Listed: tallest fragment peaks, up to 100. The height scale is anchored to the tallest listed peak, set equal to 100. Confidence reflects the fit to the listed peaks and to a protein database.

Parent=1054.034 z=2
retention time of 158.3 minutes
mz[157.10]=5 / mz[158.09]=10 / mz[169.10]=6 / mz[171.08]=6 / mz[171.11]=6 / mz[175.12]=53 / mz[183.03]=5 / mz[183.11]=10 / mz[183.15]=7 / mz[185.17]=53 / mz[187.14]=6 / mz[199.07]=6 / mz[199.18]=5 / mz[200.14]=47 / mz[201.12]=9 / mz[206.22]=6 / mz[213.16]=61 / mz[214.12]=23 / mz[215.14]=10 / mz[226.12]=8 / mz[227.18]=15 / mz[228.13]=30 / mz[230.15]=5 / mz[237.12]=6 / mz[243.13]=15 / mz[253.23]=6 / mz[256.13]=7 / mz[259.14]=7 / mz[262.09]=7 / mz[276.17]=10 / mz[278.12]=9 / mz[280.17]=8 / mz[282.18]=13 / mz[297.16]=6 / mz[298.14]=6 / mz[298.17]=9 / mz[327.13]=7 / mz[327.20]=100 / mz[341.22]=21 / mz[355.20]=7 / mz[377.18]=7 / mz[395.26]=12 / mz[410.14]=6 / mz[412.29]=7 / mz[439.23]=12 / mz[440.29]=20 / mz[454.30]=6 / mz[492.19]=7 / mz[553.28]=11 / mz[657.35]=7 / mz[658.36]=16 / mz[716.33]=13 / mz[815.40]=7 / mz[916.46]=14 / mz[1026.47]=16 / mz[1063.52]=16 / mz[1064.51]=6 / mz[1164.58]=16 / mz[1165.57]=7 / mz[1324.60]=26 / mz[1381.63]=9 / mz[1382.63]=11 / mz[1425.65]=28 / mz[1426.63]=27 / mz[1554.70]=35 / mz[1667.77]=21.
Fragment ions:
  175.12 y1
  276.17 y2
  439.23 y3
  553.28 y4
  716.33 y5
  815.40 y6
  916.46 y7
  1063.52 y8
  1164.58 y9
  1324.60 y10
  1425.65 y11
  1554.70 y12
  1667.77 y13
  213.16 b2
  327.20 b3
  440.29 b4
  158.09 y1-NH3
  259.14 y2-NH3
  185.17 a2
  412.29 a4
  183.11 internal TV-H2O
  199.18 internal LL-CO
  200.14 internal NL-CO
  201.12 internal TV
  214.12 internal VN
  215.14 internal LE-CO
  227.18 internal LL
  228.13 internal NL
  243.13 internal LE
  262.09 internal TC[Carbamidomethyl]
  278.12 internal YN
  341.22 internal NLL
  377.18 internal VYN
Putative IDs:
1. LVNLLETC[Carbamidomethyl]TFTVYNYTR, probability 0.99
Mods: carbamidomethylation on C8
Chemical formula: C95H147N23O29S
Intensity explained: 73%
Bond coverage: 15 of 16
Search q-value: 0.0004
Neutral mass: 2106.053 Da
Residues the ladder does not order: L1-V2

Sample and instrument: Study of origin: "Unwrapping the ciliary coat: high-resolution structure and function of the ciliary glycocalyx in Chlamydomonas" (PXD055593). The biological source of the sample is Chlamydomonas reinhardtii. Experimental condition: strain: M32; genotype: wild type; material: isolated cilia. Cleavage enzyme: trypsin. Instrument: Q Exactive HF (fragmentation by HCD).